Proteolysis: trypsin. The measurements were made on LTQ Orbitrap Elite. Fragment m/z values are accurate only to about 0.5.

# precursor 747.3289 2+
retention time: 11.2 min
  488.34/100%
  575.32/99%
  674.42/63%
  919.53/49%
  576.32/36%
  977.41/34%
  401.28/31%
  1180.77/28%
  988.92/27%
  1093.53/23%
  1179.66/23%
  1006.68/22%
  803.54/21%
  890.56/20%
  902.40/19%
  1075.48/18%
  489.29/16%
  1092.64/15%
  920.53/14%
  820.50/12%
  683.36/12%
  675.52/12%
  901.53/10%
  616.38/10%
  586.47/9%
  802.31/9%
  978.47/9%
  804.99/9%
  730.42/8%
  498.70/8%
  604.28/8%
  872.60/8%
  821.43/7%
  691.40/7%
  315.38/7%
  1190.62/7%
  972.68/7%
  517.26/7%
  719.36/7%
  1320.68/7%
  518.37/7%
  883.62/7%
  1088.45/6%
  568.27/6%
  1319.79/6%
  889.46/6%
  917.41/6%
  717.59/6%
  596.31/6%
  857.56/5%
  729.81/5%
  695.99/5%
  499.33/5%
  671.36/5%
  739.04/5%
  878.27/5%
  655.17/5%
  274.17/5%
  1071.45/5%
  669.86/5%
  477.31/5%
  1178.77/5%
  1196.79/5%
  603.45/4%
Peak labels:
401.28 y3
488.34 y4
575.32 y5
674.42 y6
889.46 y8
820.50 b7
919.53 b8
1093.53 b10
1190.62 b11
901.53 b8-H2O
902.40 b8-NH3
1075.48 b10-H2O
802.31 b7-H2O or y7
489.29 y4 iso1
576.32 y5 iso1
675.52 y6 iso1
821.43 b7 iso1
920.53 b8 iso1
Candidate sequences:
* EWSDSSQVSSPER, 99%
Modified residues: none | Elemental formula: C61H92N18O26 | Monoisotopic mass: 1492.6430 Da | Bonds covered: 6 of 12 | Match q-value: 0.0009 | Order not shown by the fragments: E1-S5, S6-Q7, E12-R13